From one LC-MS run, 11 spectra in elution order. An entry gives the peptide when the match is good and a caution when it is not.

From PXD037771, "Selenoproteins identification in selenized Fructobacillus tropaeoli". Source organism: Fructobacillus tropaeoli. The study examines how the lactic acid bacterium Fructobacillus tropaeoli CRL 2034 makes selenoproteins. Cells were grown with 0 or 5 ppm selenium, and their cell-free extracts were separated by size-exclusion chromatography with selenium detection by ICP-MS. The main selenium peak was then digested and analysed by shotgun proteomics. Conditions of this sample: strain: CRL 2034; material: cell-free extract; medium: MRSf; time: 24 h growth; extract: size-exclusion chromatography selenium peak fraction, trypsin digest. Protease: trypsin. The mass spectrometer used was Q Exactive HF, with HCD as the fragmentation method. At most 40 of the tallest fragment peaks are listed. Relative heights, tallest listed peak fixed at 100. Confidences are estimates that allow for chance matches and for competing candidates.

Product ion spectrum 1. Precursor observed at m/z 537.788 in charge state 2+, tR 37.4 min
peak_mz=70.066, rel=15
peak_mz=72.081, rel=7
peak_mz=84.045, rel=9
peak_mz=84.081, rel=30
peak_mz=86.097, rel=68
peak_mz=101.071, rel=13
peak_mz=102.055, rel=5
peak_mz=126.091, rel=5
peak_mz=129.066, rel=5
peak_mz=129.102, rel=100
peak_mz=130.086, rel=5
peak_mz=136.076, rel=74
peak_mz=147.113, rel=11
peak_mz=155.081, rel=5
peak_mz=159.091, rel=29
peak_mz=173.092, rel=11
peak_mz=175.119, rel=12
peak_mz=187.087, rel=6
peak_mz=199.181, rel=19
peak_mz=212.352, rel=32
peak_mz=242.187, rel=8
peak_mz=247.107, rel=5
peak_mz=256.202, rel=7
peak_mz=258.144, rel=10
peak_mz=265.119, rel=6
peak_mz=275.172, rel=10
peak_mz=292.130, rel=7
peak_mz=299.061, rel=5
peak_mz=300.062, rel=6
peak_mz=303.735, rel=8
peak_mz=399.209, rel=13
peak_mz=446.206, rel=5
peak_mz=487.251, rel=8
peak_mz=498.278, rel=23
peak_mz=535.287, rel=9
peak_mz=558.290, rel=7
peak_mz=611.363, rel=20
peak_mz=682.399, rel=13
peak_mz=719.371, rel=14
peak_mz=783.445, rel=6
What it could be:
1) AGYTAIVSHR (almost certain)
Ion assignments:
  175.119 y1
  399.209 y3
  498.278 y4
  611.363 y5
  682.399 y6
  783.445 y7
  129.066 b2
  292.130 b3
  446.206 b5-H2O
  101.071 a2
  155.081 int TA-H2O
  173.092 int TA
  247.107 int YT-H2O
  265.119 int YT
  72.081 imm(V)
  86.097 imm(L/I)
  136.076 imm(Y)

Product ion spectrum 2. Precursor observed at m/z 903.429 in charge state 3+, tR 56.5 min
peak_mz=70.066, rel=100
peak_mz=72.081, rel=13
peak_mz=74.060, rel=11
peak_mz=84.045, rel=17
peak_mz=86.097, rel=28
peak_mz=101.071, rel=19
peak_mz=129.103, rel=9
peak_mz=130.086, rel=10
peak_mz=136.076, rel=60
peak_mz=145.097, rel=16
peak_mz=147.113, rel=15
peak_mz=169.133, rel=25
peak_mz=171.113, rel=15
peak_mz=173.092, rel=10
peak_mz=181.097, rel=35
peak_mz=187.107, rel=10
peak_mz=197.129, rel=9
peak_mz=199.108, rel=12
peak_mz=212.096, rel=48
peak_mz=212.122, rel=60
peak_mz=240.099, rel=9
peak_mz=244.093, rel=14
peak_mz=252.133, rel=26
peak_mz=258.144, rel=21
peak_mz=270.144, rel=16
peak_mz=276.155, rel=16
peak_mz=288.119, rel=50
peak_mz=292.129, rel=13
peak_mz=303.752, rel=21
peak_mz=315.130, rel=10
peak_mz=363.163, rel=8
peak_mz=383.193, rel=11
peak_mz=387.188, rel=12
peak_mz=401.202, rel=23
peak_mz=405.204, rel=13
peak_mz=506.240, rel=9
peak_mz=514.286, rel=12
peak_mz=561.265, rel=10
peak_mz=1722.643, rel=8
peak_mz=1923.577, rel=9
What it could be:
1) TADLLDQAPVPTAYQQEEETTEEK as its M+2 isotope (highly likely)
Ion assignments:
  147.113 y1
  74.060 y1^2+
  276.155 y2
  506.240 y4
  173.092 b2
  288.119 b3
  401.202 b4
  514.286 b5
  129.103 y1-H2O
  130.086 y1-NH3
  258.144 y2-H2O
  387.188 y3-H2O
  383.193 b4-H2O
  145.097 a2
  169.133 int PV-CO
  171.113 int PT-CO
  181.097 int PT-H2O
  197.129 int PV
  199.108 int PT
  244.093 int DQ
  252.133 int PTA-H2O
  270.144 int PTA
  292.129 int YQ
  315.130 int DQA
  363.163 int AYQ
  561.265 int PTAYQ
  70.066 imm(P)
  72.081 imm(V)
  84.045 imm(E-H2O)
  86.097 imm(L/I)
  101.071 imm(Q)
  136.076 imm(Y)

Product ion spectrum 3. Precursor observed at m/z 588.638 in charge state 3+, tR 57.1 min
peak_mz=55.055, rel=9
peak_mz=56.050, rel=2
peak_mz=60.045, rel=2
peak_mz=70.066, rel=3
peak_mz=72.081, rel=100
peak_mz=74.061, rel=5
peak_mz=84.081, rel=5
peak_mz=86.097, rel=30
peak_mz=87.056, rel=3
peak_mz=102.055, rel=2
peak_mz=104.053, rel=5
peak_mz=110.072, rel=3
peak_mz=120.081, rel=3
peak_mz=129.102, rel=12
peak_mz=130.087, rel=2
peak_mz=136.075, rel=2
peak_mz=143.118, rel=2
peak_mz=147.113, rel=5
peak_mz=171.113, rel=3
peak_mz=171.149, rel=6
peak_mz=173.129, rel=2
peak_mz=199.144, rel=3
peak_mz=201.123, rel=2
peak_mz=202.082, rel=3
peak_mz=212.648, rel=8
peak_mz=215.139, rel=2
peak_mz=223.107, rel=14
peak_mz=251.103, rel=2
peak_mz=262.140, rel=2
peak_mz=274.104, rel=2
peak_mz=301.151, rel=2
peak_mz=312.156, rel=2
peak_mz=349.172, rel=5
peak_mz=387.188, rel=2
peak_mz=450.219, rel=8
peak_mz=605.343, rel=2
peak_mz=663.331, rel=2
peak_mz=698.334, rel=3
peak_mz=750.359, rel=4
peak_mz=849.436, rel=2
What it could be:
1) VGDTIETVVVSNVTSDK as its M+1 isotope (highly likely)
Ion assignments:
  147.113 y1
  74.061 y1^2+
  262.140 y2
  349.172 y3
  450.219 y4
  663.331 y6
  750.359 y7
  849.436 y8
  130.087 y1-NH3
  698.334 b7-H2O
  129.102 a2
  171.149 int VV-CO
  173.129 int TV-CO
  199.144 int VV
  201.123 int TV
  202.082 int SN
  215.139 int TI
  274.104 int GDT
  301.151 int VSN
  387.188 int GDTI
  60.045 imm(S)
  72.081 imm(V)
  84.081 imm(K-NH3)
  86.097 imm(L/I)
  87.056 imm(N)
  102.055 imm(E)

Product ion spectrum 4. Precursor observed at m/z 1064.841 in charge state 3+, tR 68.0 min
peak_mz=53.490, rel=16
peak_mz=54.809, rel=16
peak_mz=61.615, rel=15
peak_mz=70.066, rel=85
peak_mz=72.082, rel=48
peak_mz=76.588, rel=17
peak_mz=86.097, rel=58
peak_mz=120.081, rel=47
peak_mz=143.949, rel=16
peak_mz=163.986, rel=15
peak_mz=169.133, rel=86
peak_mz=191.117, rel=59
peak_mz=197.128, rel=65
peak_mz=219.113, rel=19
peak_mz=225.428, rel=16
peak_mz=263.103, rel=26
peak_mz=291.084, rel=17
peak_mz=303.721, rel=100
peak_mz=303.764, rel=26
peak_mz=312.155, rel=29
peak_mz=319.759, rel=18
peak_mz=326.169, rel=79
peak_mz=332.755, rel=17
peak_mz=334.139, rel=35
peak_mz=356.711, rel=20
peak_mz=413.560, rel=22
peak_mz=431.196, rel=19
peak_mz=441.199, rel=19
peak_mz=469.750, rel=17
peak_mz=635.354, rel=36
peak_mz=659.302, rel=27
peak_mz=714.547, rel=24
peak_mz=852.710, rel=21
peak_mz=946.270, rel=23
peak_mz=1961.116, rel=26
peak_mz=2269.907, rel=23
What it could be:
1) AFDPVEPVNQSIDLDLSNEDDDKPPFFK as its M+1 isotope (about even)
Ion assignments:
  635.354 y5
  219.113 b2
  334.139 b3
  431.196 b4
  659.302 b6
  191.117 a2
  312.155 int DPV
  326.169 int PVE
  441.199 int DPVE
  70.066 imm(P)
  72.082 imm(V)
  86.097 imm(L/I)
  120.081 imm(F)

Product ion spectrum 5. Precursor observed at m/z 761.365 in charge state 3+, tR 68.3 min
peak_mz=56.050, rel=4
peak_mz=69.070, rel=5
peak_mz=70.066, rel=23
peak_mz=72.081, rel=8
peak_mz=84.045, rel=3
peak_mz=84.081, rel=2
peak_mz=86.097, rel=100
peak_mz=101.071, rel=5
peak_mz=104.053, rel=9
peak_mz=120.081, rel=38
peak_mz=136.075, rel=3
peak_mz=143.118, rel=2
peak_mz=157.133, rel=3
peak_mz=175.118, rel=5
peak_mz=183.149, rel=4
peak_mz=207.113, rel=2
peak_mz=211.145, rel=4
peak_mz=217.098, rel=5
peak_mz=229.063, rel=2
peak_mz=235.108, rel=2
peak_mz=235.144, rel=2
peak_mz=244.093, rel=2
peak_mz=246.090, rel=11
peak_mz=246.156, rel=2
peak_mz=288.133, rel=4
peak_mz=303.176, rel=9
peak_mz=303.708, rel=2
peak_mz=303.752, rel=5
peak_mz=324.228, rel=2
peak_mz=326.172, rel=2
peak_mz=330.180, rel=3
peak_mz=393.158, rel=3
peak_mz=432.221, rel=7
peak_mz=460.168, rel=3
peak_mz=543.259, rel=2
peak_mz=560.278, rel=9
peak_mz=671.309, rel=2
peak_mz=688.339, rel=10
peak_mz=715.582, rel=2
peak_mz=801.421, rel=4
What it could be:
1) MNFTDQ(+0.98)DPLIFSAIQQEGAR (more likely than not)
2) MNFTDQDPLIFSAIQQEGAR as its M+1 isotope (less likely)
Deamidation and a 13C precursor both add about 1 Da.
Ion assignments for the first candidate:
  175.118 y1
  246.156 y2
  303.176 y3
  432.221 y4
  560.278 y5
  688.339 y6
  801.421 y7
  246.090 b2
  393.158 b3
  543.259 y5-NH3
  671.309 y6-NH3
  229.063 b2-NH3
  183.149 int PL-CO
  207.113 int FS-CO
  211.145 int PL
  217.098 int FS-H2O
  235.108 int FS
  324.228 int PLI
  326.172 int DPL
  70.066 imm(P)
  84.045 imm(E-H2O)
  86.097 imm(L/I)
  101.071 imm(Q)
  104.053 imm(M)
  120.081 imm(F)

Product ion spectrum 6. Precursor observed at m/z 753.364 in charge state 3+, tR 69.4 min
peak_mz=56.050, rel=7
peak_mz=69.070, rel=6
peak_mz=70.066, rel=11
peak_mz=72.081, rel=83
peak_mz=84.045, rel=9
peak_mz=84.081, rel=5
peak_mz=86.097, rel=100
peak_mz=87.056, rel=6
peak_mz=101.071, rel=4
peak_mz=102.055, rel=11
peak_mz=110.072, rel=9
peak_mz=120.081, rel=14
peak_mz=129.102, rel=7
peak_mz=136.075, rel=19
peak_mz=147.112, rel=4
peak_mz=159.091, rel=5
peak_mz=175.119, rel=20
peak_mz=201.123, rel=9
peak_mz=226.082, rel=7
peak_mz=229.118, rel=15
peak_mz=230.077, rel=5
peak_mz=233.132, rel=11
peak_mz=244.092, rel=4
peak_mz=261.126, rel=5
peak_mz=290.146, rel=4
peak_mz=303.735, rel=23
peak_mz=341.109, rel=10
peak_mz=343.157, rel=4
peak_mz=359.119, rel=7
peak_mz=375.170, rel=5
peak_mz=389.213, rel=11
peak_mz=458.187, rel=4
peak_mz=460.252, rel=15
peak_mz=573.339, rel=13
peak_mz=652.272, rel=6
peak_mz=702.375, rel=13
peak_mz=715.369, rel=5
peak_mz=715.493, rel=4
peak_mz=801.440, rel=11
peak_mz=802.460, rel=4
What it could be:
1) M(+15.99)INYNYAVENDIVELAVDR as its M+1 isotope (highly likely)
2) M(+15.99)INYNYAVEN(+0.98)DIVELAVDR (less likely)
Deamidation and a 13C precursor both add about 1 Da.
Ion assignments for the first candidate:
  175.119 y1
  290.146 y2
  389.213 y3
  460.252 y4
  573.339 y5
  702.375 y6
  801.440 y7
  261.126 b2
  375.170 b3
  652.272 b5
  233.132 a2
  201.123 int VE-CO
  226.082 int EN-H2O
  229.118 int VE
  230.077 int ND
  244.092 int EN
  341.109 int END-H2O
  359.119 int END
  458.187 int VEND
  72.081 imm(V)
  84.045 imm(E-H2O)
  86.097 imm(L/I)
  87.056 imm(N)
  102.055 imm(E)
  136.075 imm(Y)

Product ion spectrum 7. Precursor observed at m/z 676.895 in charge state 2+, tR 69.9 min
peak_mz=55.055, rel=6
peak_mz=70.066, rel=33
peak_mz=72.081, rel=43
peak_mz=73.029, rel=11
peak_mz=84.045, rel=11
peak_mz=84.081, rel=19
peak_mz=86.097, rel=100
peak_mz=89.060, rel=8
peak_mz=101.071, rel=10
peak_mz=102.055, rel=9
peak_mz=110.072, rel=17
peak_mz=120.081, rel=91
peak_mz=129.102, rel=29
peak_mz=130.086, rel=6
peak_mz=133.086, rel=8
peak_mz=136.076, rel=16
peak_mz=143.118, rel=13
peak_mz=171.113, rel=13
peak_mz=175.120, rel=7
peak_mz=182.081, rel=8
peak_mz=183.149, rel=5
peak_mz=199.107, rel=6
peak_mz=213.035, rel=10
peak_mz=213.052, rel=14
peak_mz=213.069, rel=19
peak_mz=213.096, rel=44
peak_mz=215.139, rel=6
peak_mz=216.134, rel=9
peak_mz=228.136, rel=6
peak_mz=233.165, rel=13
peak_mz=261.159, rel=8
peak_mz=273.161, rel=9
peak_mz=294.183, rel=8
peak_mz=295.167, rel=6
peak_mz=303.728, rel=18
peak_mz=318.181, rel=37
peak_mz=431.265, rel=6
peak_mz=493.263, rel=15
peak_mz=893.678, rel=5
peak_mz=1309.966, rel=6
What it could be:
1) GLFLLTSKPTLY (almost certain)
Ion assignments:
  182.081 y1
  295.167 y2
  493.263 y4
  171.113 b2
  318.181 b3
  431.265 b4
  143.118 a2
  199.107 int PT
  215.139 int LT
  216.134 int SK
  233.165 int LF-CO
  261.159 int LF
  70.066 imm(P)
  84.081 imm(K-NH3)
  86.097 imm(L/I)
  120.081 imm(F)
  136.076 imm(Y)

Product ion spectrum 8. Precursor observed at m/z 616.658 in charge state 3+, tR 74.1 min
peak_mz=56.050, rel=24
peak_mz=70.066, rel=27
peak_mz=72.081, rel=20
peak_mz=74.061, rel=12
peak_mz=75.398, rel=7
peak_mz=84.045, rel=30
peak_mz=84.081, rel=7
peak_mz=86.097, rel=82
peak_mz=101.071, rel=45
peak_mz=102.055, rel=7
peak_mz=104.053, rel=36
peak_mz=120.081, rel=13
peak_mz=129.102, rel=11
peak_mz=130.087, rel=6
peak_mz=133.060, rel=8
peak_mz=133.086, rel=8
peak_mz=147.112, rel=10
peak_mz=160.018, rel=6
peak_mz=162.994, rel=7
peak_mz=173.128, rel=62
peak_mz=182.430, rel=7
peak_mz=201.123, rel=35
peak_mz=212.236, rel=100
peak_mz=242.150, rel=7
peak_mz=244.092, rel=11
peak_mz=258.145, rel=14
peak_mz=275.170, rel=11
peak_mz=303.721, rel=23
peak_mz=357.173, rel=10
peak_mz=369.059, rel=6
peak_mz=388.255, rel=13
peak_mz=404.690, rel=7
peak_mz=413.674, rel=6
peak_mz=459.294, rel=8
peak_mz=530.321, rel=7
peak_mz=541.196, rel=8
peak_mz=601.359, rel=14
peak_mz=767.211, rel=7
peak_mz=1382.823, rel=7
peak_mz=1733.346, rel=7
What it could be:
1) SLQSLLDQMTEAAALQK as its M+1 isotope (highly likely)
Ion assignments:
  147.112 y1
  74.061 y1^2+
  275.170 y2
  388.255 y3
  459.294 y4
  530.321 y5
  601.359 y6
  201.123 b2
  129.102 y1-H2O
  130.087 y1-NH3
  258.145 y2-NH3
  173.128 a2
  242.150 int LQ
  244.092 int DQ
  357.173 int LDQ
  84.045 imm(E-H2O)
  84.081 imm(K-NH3)
  86.097 imm(L/I)
  101.071 imm(Q)
  102.055 imm(E)
  104.053 imm(M)

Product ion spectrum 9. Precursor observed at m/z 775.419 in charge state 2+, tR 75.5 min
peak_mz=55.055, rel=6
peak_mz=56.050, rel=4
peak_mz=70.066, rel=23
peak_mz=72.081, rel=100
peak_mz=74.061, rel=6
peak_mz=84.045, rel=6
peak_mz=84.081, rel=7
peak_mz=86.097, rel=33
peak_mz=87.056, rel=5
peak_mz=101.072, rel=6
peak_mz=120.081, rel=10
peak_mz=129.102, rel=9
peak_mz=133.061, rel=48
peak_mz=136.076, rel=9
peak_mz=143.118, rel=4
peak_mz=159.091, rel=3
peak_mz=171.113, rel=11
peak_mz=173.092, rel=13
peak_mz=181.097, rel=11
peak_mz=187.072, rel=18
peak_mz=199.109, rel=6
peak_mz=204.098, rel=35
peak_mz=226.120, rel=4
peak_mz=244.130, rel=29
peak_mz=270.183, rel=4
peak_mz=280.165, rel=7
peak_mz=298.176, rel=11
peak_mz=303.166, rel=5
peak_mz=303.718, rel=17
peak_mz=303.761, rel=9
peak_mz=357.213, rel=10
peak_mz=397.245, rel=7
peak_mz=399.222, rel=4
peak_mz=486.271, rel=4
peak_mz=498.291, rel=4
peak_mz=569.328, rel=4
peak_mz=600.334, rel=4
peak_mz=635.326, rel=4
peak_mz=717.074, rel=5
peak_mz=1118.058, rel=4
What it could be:
1) TAALFMTLTPTVVAN (almost certain)
Ion assignments:
  133.061 y1
  204.098 y2
  303.166 y3
  600.334 y6
  173.092 b2
  244.130 b3
  357.213 b4
  635.326 b6
  187.072 y2-NH3
  226.120 b3-H2O
  486.271 b5-H2O
  74.061 a1
  143.118 int VA-CO
  171.113 int VA
  181.097 int TP-H2O
  199.109 int TP
  270.183 int VVA
  280.165 int PTV-H2O
  298.176 int PTV
  397.245 int PTVV
  399.222 int TPTV
  70.066 imm(P)
  72.081 imm(V)
  86.097 imm(L/I)
  87.056 imm(N)
  120.081 imm(F)

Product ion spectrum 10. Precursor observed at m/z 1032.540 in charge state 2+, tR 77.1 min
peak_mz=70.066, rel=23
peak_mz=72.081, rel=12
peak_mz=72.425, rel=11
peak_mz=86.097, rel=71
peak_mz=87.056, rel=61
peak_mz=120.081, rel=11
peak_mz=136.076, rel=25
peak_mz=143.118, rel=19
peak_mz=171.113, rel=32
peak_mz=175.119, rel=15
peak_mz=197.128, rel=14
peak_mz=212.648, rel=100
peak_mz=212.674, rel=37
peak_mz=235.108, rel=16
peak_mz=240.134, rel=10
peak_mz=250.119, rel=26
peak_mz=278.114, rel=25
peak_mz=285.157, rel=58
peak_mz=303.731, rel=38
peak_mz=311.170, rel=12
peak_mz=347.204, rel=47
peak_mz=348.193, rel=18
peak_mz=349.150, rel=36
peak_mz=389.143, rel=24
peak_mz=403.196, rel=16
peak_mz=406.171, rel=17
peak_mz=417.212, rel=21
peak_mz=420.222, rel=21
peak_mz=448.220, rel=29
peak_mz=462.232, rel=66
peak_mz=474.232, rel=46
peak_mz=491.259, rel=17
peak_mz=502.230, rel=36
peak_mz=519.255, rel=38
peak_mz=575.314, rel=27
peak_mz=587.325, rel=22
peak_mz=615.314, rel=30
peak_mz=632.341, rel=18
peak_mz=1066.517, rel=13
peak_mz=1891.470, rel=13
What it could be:
1) GLNYALIDEADSILIDTAR as its M+1 isotope (almost certain)
Ion assignments:
  175.119 y1
  347.204 y3
  462.232 y4
  575.314 y5
  171.113 b2
  285.157 b3
  448.220 b4
  519.255 b5
  632.341 b6
  502.230 b5-NH3
  615.314 b6-NH3
  143.118 a2
  420.222 a4
  491.259 a5
  235.108 int YA
  250.119 int NY-CO
  278.114 int NY
  348.193 int YAL
  349.150 int NYA
  86.097 imm(L/I)
  87.056 imm(N)
  136.076 imm(Y)

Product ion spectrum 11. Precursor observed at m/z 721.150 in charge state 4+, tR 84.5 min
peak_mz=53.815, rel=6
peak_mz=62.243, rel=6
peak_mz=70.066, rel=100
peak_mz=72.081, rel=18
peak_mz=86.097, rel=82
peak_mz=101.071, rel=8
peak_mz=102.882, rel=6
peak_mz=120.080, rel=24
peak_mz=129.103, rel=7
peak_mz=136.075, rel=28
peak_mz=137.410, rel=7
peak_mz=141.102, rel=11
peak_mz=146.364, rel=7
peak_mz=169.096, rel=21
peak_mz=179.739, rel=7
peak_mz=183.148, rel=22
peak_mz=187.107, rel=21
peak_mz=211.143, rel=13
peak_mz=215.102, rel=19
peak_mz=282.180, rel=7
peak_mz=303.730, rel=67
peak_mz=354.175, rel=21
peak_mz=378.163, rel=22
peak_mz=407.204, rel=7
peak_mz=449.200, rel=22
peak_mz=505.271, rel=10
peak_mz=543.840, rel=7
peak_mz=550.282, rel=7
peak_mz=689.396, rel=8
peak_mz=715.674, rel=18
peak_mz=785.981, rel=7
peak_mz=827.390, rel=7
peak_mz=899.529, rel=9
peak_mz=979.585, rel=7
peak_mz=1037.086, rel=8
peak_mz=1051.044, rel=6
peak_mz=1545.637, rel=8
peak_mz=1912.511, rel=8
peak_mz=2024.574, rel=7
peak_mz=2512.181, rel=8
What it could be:
1) DVYAIGDAILPLFAPAGQPAPIALASTAR as its M+2 isotope (about even)
Ion assignments:
  505.271 y5
  689.396 y7
  899.529 y9
  215.102 b2
  378.163 b3
  449.200 b4
  187.107 a2
  141.102 int AP-CO
  169.096 int AP
  183.148 int LP-CO
  211.143 int LP
  282.180 int API
  354.175 int PAGQ
  70.066 imm(P)
  72.081 imm(V)
  86.097 imm(L/I)
  101.071 imm(Q)
  120.080 imm(F)
  136.075 imm(Y)